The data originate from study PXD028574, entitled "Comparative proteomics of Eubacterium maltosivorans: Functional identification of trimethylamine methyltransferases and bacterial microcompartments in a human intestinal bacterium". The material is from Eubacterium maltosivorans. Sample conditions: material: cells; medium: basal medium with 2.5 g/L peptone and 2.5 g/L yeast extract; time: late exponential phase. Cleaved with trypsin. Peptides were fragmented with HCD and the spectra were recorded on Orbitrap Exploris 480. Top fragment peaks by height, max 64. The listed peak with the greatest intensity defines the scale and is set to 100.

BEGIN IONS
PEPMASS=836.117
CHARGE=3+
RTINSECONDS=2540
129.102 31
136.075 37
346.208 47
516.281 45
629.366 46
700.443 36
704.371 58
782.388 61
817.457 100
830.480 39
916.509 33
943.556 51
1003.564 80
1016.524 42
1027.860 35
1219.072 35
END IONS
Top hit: SKVPAYLAIPDAGGYSVLTAWAAGK
Conf.: probable, 90%
Elemental formula: C117H180N28O33
Monoisotopic mass: 2505.3268 Da
Bond coverage: 7 of 24
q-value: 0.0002
From protein: Acetyl-CoA synthase subunit gamma (CPZ25_018695, A0A4V1GMH0)
Species: Eubacterium maltosivorans
Stretches of unproven order: S1-A8, P10-Y15, T19-W21, A22-K25
Fragment annotation: y4 346.208, y7 +TAW 704.371, y8 +L 817.457, y9 +V 916.509, y10 +S 1003.564, y16^2 782.388, b8 830.480, b9 +I 943.556, y1-H2O 129.102, int(PAYLA) 516.281, int(PAYLAI) 629.366, immonium Y 136.075